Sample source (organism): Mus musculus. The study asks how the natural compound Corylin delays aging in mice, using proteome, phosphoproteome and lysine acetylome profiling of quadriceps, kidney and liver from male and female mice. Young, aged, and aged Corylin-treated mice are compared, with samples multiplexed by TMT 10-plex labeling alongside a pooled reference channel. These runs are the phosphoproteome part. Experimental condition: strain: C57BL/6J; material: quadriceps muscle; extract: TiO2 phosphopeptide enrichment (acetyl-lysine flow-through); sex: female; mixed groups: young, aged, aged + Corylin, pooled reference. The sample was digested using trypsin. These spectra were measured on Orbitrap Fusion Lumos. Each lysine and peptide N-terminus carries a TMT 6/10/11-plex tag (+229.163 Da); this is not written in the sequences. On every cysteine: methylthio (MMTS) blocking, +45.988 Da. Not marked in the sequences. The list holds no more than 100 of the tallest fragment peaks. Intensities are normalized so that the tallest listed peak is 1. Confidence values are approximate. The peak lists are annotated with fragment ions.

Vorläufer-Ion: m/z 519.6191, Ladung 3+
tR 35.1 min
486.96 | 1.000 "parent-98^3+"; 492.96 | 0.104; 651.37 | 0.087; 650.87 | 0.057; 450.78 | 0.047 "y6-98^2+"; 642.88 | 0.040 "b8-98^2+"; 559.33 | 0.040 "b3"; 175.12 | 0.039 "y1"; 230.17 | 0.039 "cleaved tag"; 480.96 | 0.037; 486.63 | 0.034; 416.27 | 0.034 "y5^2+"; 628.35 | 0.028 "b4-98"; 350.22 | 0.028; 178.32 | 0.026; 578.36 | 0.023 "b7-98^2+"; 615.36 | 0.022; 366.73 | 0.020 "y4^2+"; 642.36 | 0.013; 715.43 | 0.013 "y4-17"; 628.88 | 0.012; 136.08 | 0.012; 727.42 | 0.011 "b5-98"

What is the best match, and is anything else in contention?
TLDS[Phospho]VAKER
Estimated probability: 99%

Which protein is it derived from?
Prelamin-A/C (Lmna, P48678), residues 91 to 99.

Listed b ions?
b3.

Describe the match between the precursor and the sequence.
Expected m/z 519.6198; deviation -1.4 ppm.